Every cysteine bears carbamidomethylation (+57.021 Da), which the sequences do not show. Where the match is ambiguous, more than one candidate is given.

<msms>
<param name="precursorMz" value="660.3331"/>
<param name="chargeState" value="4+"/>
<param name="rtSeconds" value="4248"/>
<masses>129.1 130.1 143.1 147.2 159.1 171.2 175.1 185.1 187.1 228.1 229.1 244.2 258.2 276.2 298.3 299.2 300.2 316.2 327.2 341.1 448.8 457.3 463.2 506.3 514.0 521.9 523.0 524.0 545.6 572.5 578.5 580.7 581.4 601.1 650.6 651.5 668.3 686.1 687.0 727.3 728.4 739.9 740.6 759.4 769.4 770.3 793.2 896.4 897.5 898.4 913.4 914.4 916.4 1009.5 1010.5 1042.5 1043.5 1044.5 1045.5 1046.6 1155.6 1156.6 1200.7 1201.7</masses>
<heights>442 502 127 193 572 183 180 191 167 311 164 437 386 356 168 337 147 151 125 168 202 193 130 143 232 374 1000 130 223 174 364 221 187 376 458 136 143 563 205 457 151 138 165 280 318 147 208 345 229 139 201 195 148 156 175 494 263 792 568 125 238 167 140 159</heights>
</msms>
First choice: TREPGGEWELLAVGVPGDREVDEK (confidence 99%)
Modified residues: none
Molecular formula: C114H180N32O40
Theoretical neutral mass: 2637.3035 Da
Precursor error: -0.1 ppm
Matched intensity: 57%
Bond coverage: 13 of 23
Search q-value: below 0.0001
Protein's organism: Mycolicibacterium smegmatis
Precursor neutral mass: 2637.303 Da
Residues whose order the peaks leave open: T1-R2, E3-E7, P16-R19, E20-D22
Assignments: y9^2+ at 523.0, y9 at 1044.5, imm. W at 159.1, y9 isotope at 1045.5, y13^2+ at 686.1, b9 at 1042.5, y12^2+ at 650.6, b7 at 727.3, y1-H2O at 129.1, b2 at 258.2, y11^2+ at 601.1, b9^2+ at 521.9, b10^2+ at 578.5, y2 at 276.2, b8-NH3 at 896.4, b9 isotope at 1043.5, b10 at 1155.6, b8-NH3 isotope at 897.5, b8 at 913.4, y1 at 147.2, b8^2+ at 457.3, b19^2+ at 1010.5, y10^2+ at 572.5, b10 isotope at 1156.6, b7 isotope at 728.4, y11 at 1200.7, b14-NH3^2+ or b14-H2O^2+ at 739.9

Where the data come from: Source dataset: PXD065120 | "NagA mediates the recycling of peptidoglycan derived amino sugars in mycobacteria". Species of origin: Mycolicibacterium smegmatis. The sample: material: whole cells; medium: Middlebrook 7H9; time: mid-exponential phase (OD600 0.8); genotype: wild type. Protease used: trypsin. The data come from Orbitrap Fusion. Low-resolution MS/MS; allow 0.5 m/z on fragment masses.